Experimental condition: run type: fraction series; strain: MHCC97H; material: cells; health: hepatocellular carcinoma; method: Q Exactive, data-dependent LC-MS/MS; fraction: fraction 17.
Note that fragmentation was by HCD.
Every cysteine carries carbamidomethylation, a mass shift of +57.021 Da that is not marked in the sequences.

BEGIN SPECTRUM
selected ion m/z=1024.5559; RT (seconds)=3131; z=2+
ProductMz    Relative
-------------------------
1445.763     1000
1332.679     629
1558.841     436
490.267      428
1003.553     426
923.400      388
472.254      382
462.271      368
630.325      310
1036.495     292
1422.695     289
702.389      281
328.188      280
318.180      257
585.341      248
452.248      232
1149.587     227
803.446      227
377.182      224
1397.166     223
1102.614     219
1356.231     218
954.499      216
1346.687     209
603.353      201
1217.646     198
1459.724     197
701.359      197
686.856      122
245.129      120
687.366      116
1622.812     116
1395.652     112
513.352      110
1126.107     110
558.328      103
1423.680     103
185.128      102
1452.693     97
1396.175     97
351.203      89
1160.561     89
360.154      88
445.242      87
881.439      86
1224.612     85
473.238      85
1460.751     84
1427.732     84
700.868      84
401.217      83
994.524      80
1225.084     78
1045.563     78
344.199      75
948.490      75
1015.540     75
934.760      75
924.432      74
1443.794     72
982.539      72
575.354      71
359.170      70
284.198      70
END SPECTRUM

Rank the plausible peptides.
ATFGLILDDVSLTHLTFGK (confident)

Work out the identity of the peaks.
int(GLI) 284.20
int(FGL) 318.18
y3 351.20
b4-H2O 359.17
b4 377.18
y4 452.25
a5 462.27
b5-H2O 472.25
b5 490.27
a6 575.35
b6-H2O 585.34
b6 603.35
y6 702.39
y7 803.45
y9 1003.55
p-H2O(2+) 1015.54
b10 1045.56
y10 1102.61
y11 1217.65
y12 1332.68
y13-H2O 1427.73
y13 1445.76
y14 1558.84

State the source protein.
Prohibitin 1 (PHB1, P35232), residues 159 to 177.

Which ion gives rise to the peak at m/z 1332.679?
What appears at m/z 1332.679 is y12, namely the last 12 residues (DDVSLTHLTFGK), charge 1+.

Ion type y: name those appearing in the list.
y3, y4, y6, y7, y9, y10, y11, y12, y13 and y14.